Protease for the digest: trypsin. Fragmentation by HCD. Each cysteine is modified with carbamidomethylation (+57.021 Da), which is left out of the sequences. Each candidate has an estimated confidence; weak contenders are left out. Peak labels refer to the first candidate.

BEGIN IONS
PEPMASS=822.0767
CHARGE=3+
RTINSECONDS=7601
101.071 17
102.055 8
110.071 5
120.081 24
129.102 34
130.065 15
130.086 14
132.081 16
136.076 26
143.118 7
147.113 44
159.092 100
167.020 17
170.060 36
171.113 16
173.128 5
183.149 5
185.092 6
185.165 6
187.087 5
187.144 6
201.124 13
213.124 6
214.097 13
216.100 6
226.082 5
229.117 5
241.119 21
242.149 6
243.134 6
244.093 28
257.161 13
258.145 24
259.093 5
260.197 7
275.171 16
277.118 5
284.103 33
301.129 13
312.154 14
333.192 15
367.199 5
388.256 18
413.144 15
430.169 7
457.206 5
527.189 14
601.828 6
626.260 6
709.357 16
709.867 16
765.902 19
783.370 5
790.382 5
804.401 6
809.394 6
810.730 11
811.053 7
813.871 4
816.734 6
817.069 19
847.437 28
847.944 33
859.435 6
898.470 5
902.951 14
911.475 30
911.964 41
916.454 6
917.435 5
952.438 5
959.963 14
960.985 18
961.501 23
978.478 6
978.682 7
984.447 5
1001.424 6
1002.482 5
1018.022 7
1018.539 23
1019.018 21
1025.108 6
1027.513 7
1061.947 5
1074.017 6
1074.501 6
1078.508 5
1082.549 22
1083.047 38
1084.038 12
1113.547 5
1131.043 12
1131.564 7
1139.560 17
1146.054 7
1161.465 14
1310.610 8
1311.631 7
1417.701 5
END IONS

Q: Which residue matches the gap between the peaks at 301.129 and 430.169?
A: The gap amounts to 129.040; the matching residue is glutamate (E) at residue mass 129.043.

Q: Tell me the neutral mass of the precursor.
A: It is 2463.208 Da, since (m/z − 1.00728) × 3 gives that value.

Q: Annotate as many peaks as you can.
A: 147.113 -> y1 +K, 275.171 -> y2 +Q, 388.256 -> y3 +L, 1417.701 -> y12, 709.357 -> y12 2+, 765.902 -> y13 2+ +L, 847.437 -> y14 2+ +Y, 911.475 -> y15 2+ +Q, 1018.022 -> y17 2+ +NV, 1082.549 -> y18 2+ +E, 1139.560 -> y19 2+ +N, 301.129 -> b2 +WN, 430.169 -> b3 +E, 129.102 -> y1-H2O, 130.086 -> y1-NH3, 257.161 -> y2-H2O, 258.145 -> y2-NH3, 902.951 -> y15-NH3 2+, 1074.017 -> y18-NH3 2+, 1131.043 -> y19-NH3 2+, 284.103 -> b2-NH3, 413.144 -> b3-NH3, 527.189 -> b4-NH3, 626.260 -> b5-NH3, 101.071 -> immonium Q, 102.055 -> immonium E, 136.076 -> immonium Y, 159.092 -> immonium W, 847.944 -> y14 2+ 13C, 1083.047 -> y18 2+ 13C

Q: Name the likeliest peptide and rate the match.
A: WNENVQYLSEDRSVQEVLQK - near certain

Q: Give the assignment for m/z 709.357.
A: The m/z 709.357 peak is y12 2+, meaning the last 12 residues (SEDRSVQEVLQK), charge 2+.

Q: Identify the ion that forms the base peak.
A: At m/z 159.092 the ion is immonium W, which denotes the immonium ion of tryptophan.

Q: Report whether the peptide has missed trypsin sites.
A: Yes, 1; the enzyme did not cut after R12.

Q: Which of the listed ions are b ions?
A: b2 and b3.